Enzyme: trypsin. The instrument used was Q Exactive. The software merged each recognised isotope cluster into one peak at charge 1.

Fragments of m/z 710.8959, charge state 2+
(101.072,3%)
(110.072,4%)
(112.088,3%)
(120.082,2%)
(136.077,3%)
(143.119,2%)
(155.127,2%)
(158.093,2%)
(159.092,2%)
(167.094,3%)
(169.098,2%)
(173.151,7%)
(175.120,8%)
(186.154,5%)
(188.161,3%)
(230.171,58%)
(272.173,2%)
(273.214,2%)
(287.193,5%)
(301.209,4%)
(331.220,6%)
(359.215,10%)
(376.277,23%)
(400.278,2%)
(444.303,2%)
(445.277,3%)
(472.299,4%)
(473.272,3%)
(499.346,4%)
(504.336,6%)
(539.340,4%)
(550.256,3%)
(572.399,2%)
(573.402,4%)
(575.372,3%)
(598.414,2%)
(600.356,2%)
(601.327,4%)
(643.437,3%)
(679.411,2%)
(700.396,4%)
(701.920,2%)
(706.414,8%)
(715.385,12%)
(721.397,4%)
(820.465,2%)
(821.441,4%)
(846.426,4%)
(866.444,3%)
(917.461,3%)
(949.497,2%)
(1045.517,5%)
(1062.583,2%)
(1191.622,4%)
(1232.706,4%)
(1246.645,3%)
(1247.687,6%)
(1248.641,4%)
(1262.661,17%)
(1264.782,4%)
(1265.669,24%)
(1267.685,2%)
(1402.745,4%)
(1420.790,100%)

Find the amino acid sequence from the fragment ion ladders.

With m/z 710.8959 and charge 2+, the precursor has a neutral mass of 1419.777 Da.

Start at 19.018 (water plus a proton) and follow the y series from the C-terminus:
y1 376.277: +357.259 = K(+229.16)
y2 504.336: +128.059 = Q
y3 575.372: +71.036 = A
y4 706.414: +131.042 = M
y5 821.441: +115.027 = D
y6 949.497: +128.056 = Q
y7 1062.583: +113.086 = L/I
Spacing between the final y ion and MH+: 358.20 = E with the terminal +229.16

b series, reading in from the N-terminus, initial value a proton (1.007):
b1 359.215: +358.208 = E with the terminal +229.16
b2 472.299: +113.084 = L/I
b3 600.356: +128.057 = Q
b4 715.385: +115.029 = D
b5 846.426: +131.041 = M
b6 917.461: +71.035 = A
b7 1045.517: +128.056 = Q
Step from the last b ion to MH+ less water: 357.26 = K(+229.16)

The matched peptide is [TMT6plex]-ELQDMAQK[TMT6plex], calculated mass 1419.780 Da. The ladders do not distinguish L from I.

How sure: 0.99
Peak identities: {"Q immonium": 101.07, "whole tag": 230.17, "a1": 331.22, "b1": 359.22, "y1": 376.28, "a2": 444.30, "b2": 472.30, "y2": 504.34, "y3": 575.37, "b3": 600.36, "y4": 706.41, "b4": 715.39, "y5": 821.44, "b5": 846.43, "b6": 917.46, "y6": 949.50, "b7": 1045.52, "y7": 1062.58, "parent": 1420.79}